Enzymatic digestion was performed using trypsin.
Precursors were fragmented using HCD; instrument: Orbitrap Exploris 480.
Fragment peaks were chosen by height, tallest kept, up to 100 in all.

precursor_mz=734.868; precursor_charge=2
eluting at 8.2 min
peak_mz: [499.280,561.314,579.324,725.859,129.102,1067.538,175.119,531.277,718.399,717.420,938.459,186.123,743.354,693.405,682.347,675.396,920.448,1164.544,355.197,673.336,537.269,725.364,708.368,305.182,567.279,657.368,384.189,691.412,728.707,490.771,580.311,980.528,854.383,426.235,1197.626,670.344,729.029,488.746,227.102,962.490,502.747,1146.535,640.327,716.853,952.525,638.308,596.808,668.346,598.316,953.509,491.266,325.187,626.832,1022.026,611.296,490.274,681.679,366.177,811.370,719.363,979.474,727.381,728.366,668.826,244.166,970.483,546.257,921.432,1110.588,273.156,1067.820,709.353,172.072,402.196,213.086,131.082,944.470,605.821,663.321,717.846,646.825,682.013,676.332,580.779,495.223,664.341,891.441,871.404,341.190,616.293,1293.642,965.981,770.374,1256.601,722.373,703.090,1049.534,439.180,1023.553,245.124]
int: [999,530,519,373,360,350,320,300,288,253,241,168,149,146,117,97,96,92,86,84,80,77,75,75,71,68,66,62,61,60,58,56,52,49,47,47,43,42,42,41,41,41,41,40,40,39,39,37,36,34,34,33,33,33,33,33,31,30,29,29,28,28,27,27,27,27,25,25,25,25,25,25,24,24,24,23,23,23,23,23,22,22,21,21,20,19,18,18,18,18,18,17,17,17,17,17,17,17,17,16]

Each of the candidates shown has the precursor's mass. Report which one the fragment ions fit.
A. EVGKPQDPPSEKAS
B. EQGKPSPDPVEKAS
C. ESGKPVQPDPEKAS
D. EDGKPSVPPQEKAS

C

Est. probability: 0.99
Fragment annotation: [(273.156, "internal SGK"), (305.182, "y3+"), (325.187, "internal PVQ"), (355.197, "internal PEK"), (384.189, "b4-H2O+"), (402.196, "b4+"), (426.235, "internal PEKA"), (439.180, "internal PDPE"), (531.277, "y5+"), (537.269, "internal PVQPD"), (567.279, "internal PDPEK"), (580.311, "b6-H2O+"), (598.316, "b6+"), (626.832, "y12++"), (638.308, "b12-NH3++"), (646.825, "b12++"), (670.344, "y13++"), (673.336, "b13-H2O++"), (682.347, "b13++"), (708.368, "b7-H2O+"), (709.353, "b7-NH3+"), (725.859, "precursor-H2O++"), (743.354, "y7+"), (854.383, "y8-NH3+"), (871.404, "y8+"), (920.448, "b9-H2O+"), (921.432, "b9-NH3+"), (938.459, "b9+"), (970.483, "y9+"), (1049.534, "y10-H2O+"), (1067.538, "y10+"), (1146.535, "b11-H2O+"), (1164.544, "b11+")]